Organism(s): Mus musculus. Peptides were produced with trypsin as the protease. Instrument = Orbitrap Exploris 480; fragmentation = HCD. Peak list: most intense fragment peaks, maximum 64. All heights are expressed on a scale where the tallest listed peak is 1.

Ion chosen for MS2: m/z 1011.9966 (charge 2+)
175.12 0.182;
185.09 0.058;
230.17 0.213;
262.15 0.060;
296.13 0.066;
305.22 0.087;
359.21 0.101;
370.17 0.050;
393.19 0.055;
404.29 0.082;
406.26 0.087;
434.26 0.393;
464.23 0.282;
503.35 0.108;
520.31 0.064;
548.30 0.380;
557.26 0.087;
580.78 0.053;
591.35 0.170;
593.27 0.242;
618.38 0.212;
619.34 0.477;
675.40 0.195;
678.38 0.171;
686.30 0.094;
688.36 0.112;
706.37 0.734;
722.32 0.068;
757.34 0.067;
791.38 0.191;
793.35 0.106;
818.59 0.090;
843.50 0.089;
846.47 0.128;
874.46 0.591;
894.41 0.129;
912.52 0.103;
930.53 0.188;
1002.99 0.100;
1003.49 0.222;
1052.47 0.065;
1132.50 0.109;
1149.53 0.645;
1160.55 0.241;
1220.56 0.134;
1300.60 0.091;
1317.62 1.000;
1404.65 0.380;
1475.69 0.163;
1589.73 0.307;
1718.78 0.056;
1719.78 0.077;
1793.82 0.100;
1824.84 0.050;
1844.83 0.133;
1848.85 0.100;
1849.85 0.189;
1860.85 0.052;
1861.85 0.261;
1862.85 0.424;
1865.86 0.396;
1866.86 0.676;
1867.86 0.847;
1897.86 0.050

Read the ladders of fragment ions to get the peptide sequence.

With a charge of 2+, the precursor at m/z 1011.9966 amounts to 2021.979 Da as a neutral molecule.

Series: y; read from: C-terminus; start: water plus a proton (19.018):
y1 175.12: +156.10 = R
y2 262.15: +87.03 = S
y3 393.19: +131.04 = M
y4 464.23: +71.04 = A
y5 593.27: +129.04 = E
y6 722.32: +129.05 = E
y7 793.35: +71.03 = A
y8 894.41: +101.06 = T
y10 1052.47: +158.06 = a gap (could be A + S, or G + T, in either order)
y11 1149.53: +97.06 = P
y12 1220.56: +71.03 = A
y13 1317.62: +97.06 = P
y14 1404.65: +87.03 = S
y15 1475.69: +71.04 = A
y16 1589.73: +114.04 = N
Final y -> MH+: 433.26 = E with the terminal +304.21

b series from the N-terminal end, starting value H+ (1.007):
b1 434.26: +433.25 = E with the terminal +304.21
b2 548.30: +114.04 = N
b3 619.34: +71.04 = A
b4 706.37: +87.03 = S
b6 874.46: +168.09 = a gap (could be A + P, in either order)

Sequence with mass gaps: [+304.2071]-ENASPAP[158.06 Da]TAEEAMSR.

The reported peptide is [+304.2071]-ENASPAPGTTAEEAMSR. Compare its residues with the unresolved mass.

The gap of 158.06 is GT, calculated 158.069.
Peptide mass: 2021.965 Da (calculated).

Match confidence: 99%
Fragment ions:
| m/z | ion |
|---|---|
| 175.12 | y1 |
| 185.09 | internal SP |
| 262.15 | y2 |
| 305.22 | whole tag |
| 370.17 | internal NASP |
| 393.19 | y3 |
| 406.26 | a1 |
| 434.26 | b1 |
| 464.23 | y4 |
| 520.31 | a2 |
| 548.30 | b2 |
| 557.26 | internal PGTTAE |
| 591.35 | a3 |
| 593.27 | y5 |
| 619.34 | b3 |
| 678.38 | a4 |
| 688.36 | b4-H2O |
| 706.37 | b4 |
| 722.32 | y6 |
| 793.35 | y7 |
| 846.47 | a6 |
| 874.46 | b6 |
| 894.41 | y8 |
| 1002.99 | p-H2O^2 |
| 1003.49 | p-NH3^2 |
| 1052.47 | y10 |
| 1132.50 | y11-NH3 |
| 1149.53 | y11 |
| 1220.56 | y12 |
| 1300.60 | y13-NH3 |
| 1317.62 | y13 |
| 1404.65 | y14 |
| 1475.69 | y15 |
| 1589.73 | y16 |